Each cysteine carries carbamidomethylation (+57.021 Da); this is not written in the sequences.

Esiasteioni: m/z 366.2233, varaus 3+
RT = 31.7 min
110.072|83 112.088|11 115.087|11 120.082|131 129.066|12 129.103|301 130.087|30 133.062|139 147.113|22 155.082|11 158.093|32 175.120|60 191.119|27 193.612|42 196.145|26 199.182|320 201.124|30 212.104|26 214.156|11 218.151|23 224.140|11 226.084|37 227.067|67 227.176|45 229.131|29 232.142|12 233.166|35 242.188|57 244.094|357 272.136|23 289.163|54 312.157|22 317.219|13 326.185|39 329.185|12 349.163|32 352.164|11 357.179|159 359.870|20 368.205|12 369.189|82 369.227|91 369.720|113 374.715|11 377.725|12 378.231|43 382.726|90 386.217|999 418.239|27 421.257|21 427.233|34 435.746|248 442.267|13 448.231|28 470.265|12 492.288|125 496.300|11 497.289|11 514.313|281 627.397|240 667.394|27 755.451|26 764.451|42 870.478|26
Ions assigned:
175.120,y1 +R
232.142,y2 +G
289.163,y3 +G
386.217,y4 +P
193.612,y4^2
514.313,y5 +K
627.397,y6 +L
755.451,y7 +Q
378.231,y7^2
870.478,y8 +D
435.746,y8^2
492.288,y9^2 +I
227.176,b2 +LI
470.265,b4 +DQ
158.093,y1-17
272.136,y3-17
368.205,y4-18
369.189,y4-17
497.289,y5-17
369.720,y7-17^2
427.233,y8-17^2
199.182,a2
442.267,a4
155.082,internal-PG
212.104,internal-PGG
242.188,internal-LK
244.094,internal-DQ
357.179,internal-IDQ
112.088,imm R-17
Call: LIDQLKPGGR (confidence 0.99)
Formula: C48H85N15O14
Calculated mass: 1095.6400 Da
Precursor mass error: +7.3 ppm
Explained intensity: 69%
Cleavages seen: 9 of 9
Protein: Protein-L-isoaspartate(D-aspartate) O-methyltransferase (PCMT1, P22061)
Location: 169-178
Neutral mass: 1095.648 Da
Residues the ladder does not order: none

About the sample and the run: Taxon: Homo sapiens. Ions fragmented via HCD.